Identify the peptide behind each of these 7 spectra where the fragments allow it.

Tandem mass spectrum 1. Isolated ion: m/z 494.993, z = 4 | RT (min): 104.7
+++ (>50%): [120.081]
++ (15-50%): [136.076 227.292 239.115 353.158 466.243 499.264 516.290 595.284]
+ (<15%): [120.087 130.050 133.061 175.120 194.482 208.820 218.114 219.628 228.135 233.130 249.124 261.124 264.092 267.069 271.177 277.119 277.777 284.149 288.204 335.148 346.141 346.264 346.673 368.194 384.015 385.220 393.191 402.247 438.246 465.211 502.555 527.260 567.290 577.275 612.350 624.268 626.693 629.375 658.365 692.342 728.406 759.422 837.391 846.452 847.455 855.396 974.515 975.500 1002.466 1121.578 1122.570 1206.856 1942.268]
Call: no peptide assigned

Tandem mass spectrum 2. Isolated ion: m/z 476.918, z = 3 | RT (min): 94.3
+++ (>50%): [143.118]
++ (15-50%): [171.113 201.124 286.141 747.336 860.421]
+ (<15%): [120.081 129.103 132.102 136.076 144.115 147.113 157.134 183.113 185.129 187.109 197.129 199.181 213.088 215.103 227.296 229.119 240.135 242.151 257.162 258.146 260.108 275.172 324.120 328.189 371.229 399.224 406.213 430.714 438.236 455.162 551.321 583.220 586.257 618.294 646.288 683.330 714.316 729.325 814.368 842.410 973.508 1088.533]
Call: GLAVDIIET[Dehydrated]EMQK (about even, 50%) or GLAVDIIETE[Dehydrated]MQK (less likely, 30%) or GLAVDIIE[Dehydrated]TEMQK (less likely, 10%)
Positional isomers that this scan does not fully resolve.
What each peak is under the best match: 147.113 is y1+ | 275.172 is y2+ | 406.213 is y3+ | 618.294 is y5+ | 747.336 is y6+ | 860.421 is y7+ | 430.714 is y7++ | 973.508 is y8+ | 1088.533 is y9+ | 171.113 is b2+ | 242.151 is b3+ | 129.103 is y1-H2O+ | 257.162 is y2-H2O+ | 258.146 is y2-NH3+ | 729.325 is y6-H2O+ | 842.410 is y7-H2O+ | 438.236 is b5-H2O+ | 551.321 is b6-H2O+ | 143.118 is a2+ | 157.134 is int. LA-CO | 185.129 is int. LA | 187.109 is int. VD-CO | 201.124 is int. DI-CO | 213.088 is int. ET[Dehydrated] | 215.103 is int. VD | 229.119 is int. DI | 260.108 is int. MQ | 286.141 is int. AVD | 328.189 is int. VDI | 399.224 is int. LAVD

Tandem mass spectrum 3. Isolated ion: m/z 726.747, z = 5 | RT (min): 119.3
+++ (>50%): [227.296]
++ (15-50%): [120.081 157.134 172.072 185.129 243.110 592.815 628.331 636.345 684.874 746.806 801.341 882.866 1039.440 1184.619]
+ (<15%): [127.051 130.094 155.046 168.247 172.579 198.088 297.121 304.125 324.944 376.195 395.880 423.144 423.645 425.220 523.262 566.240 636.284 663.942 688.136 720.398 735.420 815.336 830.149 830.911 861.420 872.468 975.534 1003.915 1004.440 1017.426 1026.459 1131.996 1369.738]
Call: GNAAFSSGDFTTAINHFTEAIALAPTNHVLFSNR and a calcium ion in place of two protons (+37.947 Da), position not fixed by the fragments (about even, 40%)
What each peak is: 376.195 is y3+ | 523.262 is y4+ | 636.345 is y5+ | 735.420 is y6+ | 872.468 is y7+ | 1184.619 is y10+ | 592.815 is y10++ | 628.331 is y11++ | 684.874 is y12++ | 720.398 is y13++ | 172.072 is b2+ | 243.110 is b3+ | 815.336 is b16++ | 1003.915 is b19++ | 1039.440 is b20++ | 155.046 is b2-NH3+ | 297.121 is b4-NH3+ | 157.134 is int. AI-CO | 185.129 is int. AI | 120.081 is Imm-F

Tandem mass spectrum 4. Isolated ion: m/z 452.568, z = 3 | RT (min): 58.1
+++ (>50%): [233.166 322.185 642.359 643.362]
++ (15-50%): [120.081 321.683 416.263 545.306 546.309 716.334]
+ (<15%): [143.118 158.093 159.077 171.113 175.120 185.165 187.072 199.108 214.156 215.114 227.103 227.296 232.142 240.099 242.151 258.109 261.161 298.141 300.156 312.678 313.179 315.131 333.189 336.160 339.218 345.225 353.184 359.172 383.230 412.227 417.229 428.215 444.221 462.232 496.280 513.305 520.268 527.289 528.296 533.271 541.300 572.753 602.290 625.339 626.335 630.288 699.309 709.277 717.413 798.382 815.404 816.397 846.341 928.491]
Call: LGEQLVNS[Dehydrated]AEGTR (about even, 40%)
What each peak is: 175.120 is y1+ | 333.189 is y3+ | 462.232 is y4+ | 533.271 is y5+ | 602.290 is y6+ | 716.334 is y7+ | 815.404 is y8+ | 928.491 is y9+ | 171.113 is b2+ | 300.156 is b3+ | 428.215 is b4+ | 541.300 is b5+ | 158.093 is y1-NH3+ | 444.221 is y4-H2O+ | 699.309 is y7-NH3+ | 798.382 is y8-NH3+ | 520.268 is y10-NH3++ | 143.118 is a2+ | 513.305 is a5+

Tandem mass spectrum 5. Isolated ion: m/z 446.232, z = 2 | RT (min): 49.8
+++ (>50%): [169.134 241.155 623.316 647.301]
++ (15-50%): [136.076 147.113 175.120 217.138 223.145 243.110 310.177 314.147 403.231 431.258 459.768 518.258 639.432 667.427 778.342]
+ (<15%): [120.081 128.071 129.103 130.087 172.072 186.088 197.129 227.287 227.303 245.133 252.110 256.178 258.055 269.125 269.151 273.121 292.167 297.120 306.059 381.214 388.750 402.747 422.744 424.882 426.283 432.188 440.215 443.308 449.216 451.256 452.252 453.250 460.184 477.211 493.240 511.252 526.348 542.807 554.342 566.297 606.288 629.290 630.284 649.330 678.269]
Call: [Delta:H(2)C(2)]-ELGNAAYK (highly likely, 85%)
What each peak is: 147.113 is y1+ | 310.177 is y2+ | 381.214 is y3+ | 452.252 is y4+ | 566.297 is y5+ | 623.316 is y6+ | 269.151 is b2+ | 440.215 is b4+ | 511.252 is b5+ | 129.103 is y1-H2O+ | 130.087 is y1-NH3+ | 292.167 is y2-H2O+ | 606.288 is y6-NH3+ | 493.240 is b5-H2O+ | 128.071 is a1+ | 241.155 is a2+ | 243.110 is int. GNA | 314.147 is int. GNAA | 136.076 is Imm-Y

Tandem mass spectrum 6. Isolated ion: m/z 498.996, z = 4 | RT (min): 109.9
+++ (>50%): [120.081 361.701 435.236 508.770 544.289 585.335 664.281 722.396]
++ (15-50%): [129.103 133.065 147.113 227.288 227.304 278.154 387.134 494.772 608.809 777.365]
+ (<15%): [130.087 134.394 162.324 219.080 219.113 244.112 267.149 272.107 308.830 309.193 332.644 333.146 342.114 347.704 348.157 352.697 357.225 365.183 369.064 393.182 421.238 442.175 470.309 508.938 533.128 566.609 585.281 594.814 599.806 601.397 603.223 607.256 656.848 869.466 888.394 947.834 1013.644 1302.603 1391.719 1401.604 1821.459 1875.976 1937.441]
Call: RSLLDHFFAELGT[Dehydrated]MDMK (more likely than not, 80%)
What each peak is: 147.113 is y1+ | 278.154 is y2+ | 393.182 is y3+ | 607.256 is y5+ | 664.281 is y6+ | 332.644 is y6++ | 777.365 is y7+ | 357.225 is b3+ | 470.309 is b4+ | 585.335 is b5+ | 722.396 is b6+ | 361.701 is b6++ | 869.466 is b7+ | 435.236 is b7++ | 508.770 is b8++ | 544.289 is b9++ | 608.809 is b10++ | 129.103 is y1-H2O+ | 130.087 is y1-NH3+ | 888.394 is y8-H2O+ | 352.697 is b6-H2O++ | 599.806 is b10-H2O++ | 219.113 is int. FA | 272.107 is int. GT[Dehydrated]M | 348.157 is int. FAE | 387.134 is int. GT[Dehydrated]MD | 120.081 is Imm-F

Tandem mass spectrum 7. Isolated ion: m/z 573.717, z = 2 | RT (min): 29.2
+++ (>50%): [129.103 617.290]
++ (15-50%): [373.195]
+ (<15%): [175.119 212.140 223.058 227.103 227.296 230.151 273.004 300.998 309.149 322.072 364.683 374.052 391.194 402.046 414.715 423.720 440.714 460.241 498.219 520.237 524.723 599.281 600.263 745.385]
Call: C[Trioxidation]C[Methylthio]TKPESER (highly likely, 90%)
What each peak is: 175.119 is y1+ | 391.194 is y3+ | 520.237 is y4+ | 617.290 is y5+ | 309.149 is y5++ | 745.385 is y6+ | 373.195 is y6++ | 423.720 is y7++ | 498.219 is y8++ | 300.998 is b2+ | 402.046 is b3+ | 599.281 is y5-H2O+ | 600.263 is y5-NH3+ | 364.683 is y6-NH3++ | 414.715 is y7-H2O++ | 273.004 is a2+ | 374.052 is a3+ | 212.140 is int. TK-H2O | 227.103 is int. PE | 230.151 is int. TK

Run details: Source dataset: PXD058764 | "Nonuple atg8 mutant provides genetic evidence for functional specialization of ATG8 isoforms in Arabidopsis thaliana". The specimen is from Arabidopsis thaliana. Sample conditions: strain: Col-0; material: seedlings, 7-day-old; extract: streptavidin pull-down of biotinylated proteins, on-bead trypsin digest. Protein cleavage by trypsin. Instrument: Orbitrap Exploris 480; fragmentation: HCD.